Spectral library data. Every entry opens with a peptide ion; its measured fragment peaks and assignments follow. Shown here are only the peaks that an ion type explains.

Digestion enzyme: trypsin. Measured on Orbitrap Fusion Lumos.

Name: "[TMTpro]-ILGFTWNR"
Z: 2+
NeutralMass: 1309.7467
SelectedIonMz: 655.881
MZ: [159.091, 175.119, 272.135, 288.134, 289.160, 305.214, 306.144, 390.303, 418.298, 419.229, 458.213, 475.241, 503.387, 531.382, 559.258, 576.288, 588.403, 646.872, 647.365, 707.478, 723.352, 735.471, 763.349, 780.376, 808.523, 818.508, 836.519, 876.434, 893.460, 994.601, 1022.605]
y: [43, 51, 28, 14, 15, 29, 6, 45, 100, 10, 20, 20, 4, 29, 12, 16, 49, 23, 16, 20, 15, 53, 9, 50, 7, 22, 68, 14, 95, 7, 7]
ion: ["Imm-W", "y1", "y2-NH3", "internal-GFT-H2O", "y2", "cleaved tag", "internal-GFT", "a1", "b1", "internal-LGFT", "y3-NH3", "y3", "a2", "b2", "y4-NH3", "y4", "b3", "precursor-H2O++", "precursor-NH3++", "a4", "y5", "b4", "y6-NH3", "y6", "a5", "b5-H2O", "b5", "y7-NH3", "y7", "a6", "b6"]
Confidence in the match: 99%